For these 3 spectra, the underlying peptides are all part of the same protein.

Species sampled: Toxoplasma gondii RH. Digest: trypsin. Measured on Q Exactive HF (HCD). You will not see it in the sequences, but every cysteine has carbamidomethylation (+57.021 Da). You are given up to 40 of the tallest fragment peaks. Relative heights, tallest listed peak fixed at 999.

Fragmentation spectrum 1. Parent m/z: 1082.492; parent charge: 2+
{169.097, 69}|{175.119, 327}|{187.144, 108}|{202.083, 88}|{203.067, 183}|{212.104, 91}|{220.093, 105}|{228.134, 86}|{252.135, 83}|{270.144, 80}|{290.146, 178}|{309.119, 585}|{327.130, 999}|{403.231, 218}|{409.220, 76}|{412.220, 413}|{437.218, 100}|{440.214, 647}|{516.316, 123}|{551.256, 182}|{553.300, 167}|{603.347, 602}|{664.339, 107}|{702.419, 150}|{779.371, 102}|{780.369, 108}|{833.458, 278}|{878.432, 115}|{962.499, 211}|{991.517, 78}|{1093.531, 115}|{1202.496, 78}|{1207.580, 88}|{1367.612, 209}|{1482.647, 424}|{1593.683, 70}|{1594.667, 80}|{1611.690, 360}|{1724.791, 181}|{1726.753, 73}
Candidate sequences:
  [Gln->pyro-Glu]-QSQILEDCNMEMVSLLDR (confidence 0.99)
Fragment annotation:
- 327.130: b3+
- 440.214: b4+
- 603.347: y5+
- 309.119: b3-H2O+
- 1482.647: y12+
- 412.220: a4+
- 1611.690: y13+
- 175.119: y1+
- 833.458: y7+
- 403.231: y3+
- 962.499: y8+
- 1367.612: y11+
- 290.146: y2+
- 553.300: b5+
- 702.419: y6+
- 516.316: y4+
- 1093.531: y9+
- 664.339: b6-H2O+
- 1207.580: y10+
- 1594.667: y13-NH3+
- 1202.496: b10+
- 1593.683: y13-H2O+

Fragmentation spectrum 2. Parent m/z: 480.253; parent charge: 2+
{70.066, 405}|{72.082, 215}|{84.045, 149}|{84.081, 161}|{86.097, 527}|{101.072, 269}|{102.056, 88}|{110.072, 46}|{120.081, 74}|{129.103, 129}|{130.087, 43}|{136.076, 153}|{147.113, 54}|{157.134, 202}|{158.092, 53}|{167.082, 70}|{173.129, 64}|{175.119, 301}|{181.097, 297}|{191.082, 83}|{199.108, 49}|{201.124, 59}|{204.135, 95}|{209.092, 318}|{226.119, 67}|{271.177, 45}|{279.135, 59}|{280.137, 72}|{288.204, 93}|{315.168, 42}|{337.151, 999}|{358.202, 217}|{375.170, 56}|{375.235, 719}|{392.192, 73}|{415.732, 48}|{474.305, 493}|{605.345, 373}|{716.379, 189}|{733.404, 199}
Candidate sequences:
  EPQMVSLR (confidence 0.99)
Fragment annotation:
- 337.151: b3-H2O+
- 375.235: y3+
- 86.097: imm. L/I
- 474.305: y4+
- 70.066: imm. P
- 605.345: y5+
- 209.092: b2-H2O+
- 175.119: y1+
- 101.072: imm. Q
- 72.082: imm. V
- 733.404: y6+
- 716.379: y6-NH3+
- 84.045: imm. E-H2O
- 288.204: y2+
- 102.056: a1+
- 226.119: internal PQ
- 173.129: internal SL-CO
- 201.124: internal SL
- 158.092: y1-NH3+
- 199.108: a2+
- 415.732: y7++
- 271.177: y2-NH3+

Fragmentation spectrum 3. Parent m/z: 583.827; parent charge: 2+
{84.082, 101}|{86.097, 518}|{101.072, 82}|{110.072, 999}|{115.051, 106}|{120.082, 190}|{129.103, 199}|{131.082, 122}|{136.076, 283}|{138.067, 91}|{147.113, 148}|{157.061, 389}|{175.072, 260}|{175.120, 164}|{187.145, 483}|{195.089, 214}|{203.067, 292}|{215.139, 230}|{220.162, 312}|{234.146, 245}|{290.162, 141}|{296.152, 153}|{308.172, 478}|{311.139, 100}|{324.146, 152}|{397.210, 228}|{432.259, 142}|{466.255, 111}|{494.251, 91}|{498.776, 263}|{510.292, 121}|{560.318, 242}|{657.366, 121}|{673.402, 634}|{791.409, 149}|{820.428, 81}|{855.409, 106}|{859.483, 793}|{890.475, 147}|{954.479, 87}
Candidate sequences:
  LGHWLQSLGR (confidence 0.99)
Fragment annotation:
- 110.072: imm. H
- 859.483: y7+
- 673.402: y6+
- 86.097: imm. L/I
- 308.172: b3+
- 498.776: y8++
- 560.318: y5+
- 195.089: internal GH
- 175.120: y1+
- 296.152: internal HW-CO
- 324.146: internal HW
- 432.259: y4+
- 290.162: b3-H2O+
- 466.255: a4+
- 494.251: b4+
- 101.072: imm. Q

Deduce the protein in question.
Rhoptry kinase family protein ROP39 (BN1205_072800, V4Z9F7).

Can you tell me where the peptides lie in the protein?
QSQILEDCNMEMVSLLDR (160-177), LGHWLQSLGR (229-238), EPQMVSLR (276-283).

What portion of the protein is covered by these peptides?
Residue count: 36 covered of 588 total (6%).